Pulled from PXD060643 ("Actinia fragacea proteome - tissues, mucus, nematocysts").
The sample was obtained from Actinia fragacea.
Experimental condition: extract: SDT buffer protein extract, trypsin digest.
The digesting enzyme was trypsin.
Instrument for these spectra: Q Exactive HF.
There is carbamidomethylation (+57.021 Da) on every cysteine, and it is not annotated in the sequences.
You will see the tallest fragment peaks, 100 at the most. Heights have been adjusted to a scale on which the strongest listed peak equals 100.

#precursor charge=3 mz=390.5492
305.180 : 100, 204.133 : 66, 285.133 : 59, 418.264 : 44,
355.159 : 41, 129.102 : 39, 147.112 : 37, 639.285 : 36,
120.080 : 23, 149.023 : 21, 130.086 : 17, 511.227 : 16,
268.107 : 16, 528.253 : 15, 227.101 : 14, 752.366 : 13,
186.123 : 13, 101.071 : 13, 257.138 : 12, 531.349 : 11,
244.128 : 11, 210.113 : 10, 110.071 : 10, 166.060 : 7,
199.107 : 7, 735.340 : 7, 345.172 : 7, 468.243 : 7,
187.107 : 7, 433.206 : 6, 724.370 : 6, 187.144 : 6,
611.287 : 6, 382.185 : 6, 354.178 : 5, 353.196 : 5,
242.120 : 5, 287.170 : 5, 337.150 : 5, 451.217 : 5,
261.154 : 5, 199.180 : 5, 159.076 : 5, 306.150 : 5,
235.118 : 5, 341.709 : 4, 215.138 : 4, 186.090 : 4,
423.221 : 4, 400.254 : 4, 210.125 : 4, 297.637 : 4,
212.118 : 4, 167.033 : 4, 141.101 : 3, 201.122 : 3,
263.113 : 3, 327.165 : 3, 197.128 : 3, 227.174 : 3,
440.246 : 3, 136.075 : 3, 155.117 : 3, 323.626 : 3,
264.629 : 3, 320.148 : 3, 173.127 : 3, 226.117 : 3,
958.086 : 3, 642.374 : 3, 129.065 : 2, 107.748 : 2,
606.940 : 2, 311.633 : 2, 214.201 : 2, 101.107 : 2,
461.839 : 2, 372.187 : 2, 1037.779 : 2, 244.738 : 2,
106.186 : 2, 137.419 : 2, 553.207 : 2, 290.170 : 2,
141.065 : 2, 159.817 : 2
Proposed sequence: FHPEQLITGK
Confidence: high, 99%
Precursor mass error: +1.5 ppm
Bonds covered: 8 of 9
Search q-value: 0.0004
Precursor neutral mass: 1168.626 Da
Termini: one end was not made by the enzyme
Peak labels: y1 (147.112); y2 (204.133); y3 (305.180); y4 (418.264); y5 (531.349); b2 (285.133); b3 (382.185); b4 (511.227); b5 (639.285); b5++ (320.148); b6 (752.366); y1-H2O (129.102); y1-NH3 (130.086); y2-H2O (186.123); y2-NH3 (187.107); y3-H2O (287.170); y4-H2O (400.254); y4-NH3++ (201.122); y6-NH3 (642.374); b5-NH3++ (311.633); b6-NH3 (735.340); a2 (257.138); a5 (611.287); a6 (724.370); int TG-H2O (141.065); int TG (159.076); int IT-CO (187.144); int IT-H2O (197.128); int PE-CO (199.107); int LI-CO (199.180); int IT (215.138); int PE (227.101); int LI (227.174); int HP (235.118); int PEQ-H2O (337.150); int PEQ (355.159); int PEQL (468.243); imm(Q) (101.071); imm(K) (101.107); imm(H) (110.071); imm(F) (120.080)